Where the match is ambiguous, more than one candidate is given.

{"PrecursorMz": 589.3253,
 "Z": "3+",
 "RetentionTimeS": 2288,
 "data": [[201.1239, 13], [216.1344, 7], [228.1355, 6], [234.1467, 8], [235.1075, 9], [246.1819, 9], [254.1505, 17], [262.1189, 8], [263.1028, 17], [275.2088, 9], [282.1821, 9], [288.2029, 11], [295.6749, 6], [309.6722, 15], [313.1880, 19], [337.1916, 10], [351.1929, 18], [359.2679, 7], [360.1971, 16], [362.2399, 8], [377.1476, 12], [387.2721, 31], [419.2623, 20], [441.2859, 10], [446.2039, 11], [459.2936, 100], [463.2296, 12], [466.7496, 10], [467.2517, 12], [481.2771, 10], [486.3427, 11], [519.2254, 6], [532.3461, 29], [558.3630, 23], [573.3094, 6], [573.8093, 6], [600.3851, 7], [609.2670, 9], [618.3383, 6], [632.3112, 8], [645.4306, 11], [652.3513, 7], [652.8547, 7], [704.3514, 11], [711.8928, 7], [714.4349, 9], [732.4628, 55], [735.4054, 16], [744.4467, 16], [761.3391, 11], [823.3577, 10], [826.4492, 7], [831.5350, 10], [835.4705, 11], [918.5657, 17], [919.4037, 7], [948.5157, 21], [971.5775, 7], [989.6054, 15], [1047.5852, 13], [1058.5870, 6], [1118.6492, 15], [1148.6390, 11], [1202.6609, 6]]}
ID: PGVVQHTVNVNFDLVK
Match confidence: 0.99
Mods: none
Chemical formula: C80H128N22O23
Precursor mass error: +1.0 ppm
Intensity explained: 28%
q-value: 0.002
Residues whose order the peaks leave open: P1-V3, V4-Q5, F12-D13, V15-K16
Assigned peaks: 246.1819 is y2; 254.1505 is b3; 309.6722 is b6^2; 313.1880 is internal-VNV; 351.1929 is b7-18^2; 359.2679 is y3; 360.1971 is b7^2; 377.1476 is internal-NFD; 466.7496 is b9^2; 467.2517 is b9^2 iso1; 481.2771 is b5; 573.3094 is b11^2; 573.8093 is b11^2 iso1; 618.3383 is b6; 704.3514 is b13^2; 735.4054 is y6; 826.4492 is y15-17^2; 948.5157 is y8; 1047.5852 is y9; 1148.6390 is y10

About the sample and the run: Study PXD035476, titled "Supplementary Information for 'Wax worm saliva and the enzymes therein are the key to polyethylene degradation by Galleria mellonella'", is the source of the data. Source organism: Galleria mellonella. The sample: material: saliva; time: larva; medium: beeswax. Proteolytic enzyme: trypsin. Tandem mass spectra were obtained on Q Exactive HF.